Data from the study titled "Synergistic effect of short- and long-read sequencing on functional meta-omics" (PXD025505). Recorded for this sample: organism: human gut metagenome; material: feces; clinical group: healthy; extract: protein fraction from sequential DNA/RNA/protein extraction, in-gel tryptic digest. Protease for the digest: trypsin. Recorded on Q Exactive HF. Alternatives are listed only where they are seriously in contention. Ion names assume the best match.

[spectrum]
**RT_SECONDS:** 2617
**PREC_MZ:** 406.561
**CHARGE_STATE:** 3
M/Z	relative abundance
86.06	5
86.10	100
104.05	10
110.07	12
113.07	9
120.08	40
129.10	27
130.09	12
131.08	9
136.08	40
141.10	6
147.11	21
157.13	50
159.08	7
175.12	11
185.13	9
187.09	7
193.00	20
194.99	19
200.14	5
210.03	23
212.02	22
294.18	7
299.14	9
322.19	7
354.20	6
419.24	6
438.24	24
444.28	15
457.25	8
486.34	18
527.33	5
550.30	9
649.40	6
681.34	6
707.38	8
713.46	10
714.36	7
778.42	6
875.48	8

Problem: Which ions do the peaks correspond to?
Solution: 147.11 = y1 | 294.18 = y2 | 457.25 = y3 | 707.38 = y5 | 354.20 = y5(2+) | 778.42 = y6 | 875.48 = y7 | 438.24 = y7(2+) | 185.13 = b2 | 129.10 = y1-H2O | 130.09 = y1-NH3 | 157.13 = a2 | 131.08 = internal GT-CO | 159.08 = internal GT | 322.19 = internal AHI | 419.24 = internal PAHI | 86.10 = immonium L/I | 110.07 = immonium H | 120.08 = immonium F | 136.08 = immonium Y

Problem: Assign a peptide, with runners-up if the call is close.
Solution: ALGTPAHIYFK
Estimated confidence: almost certain, 99%

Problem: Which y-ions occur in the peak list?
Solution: y1, y2, y3, y5, y6 and y7.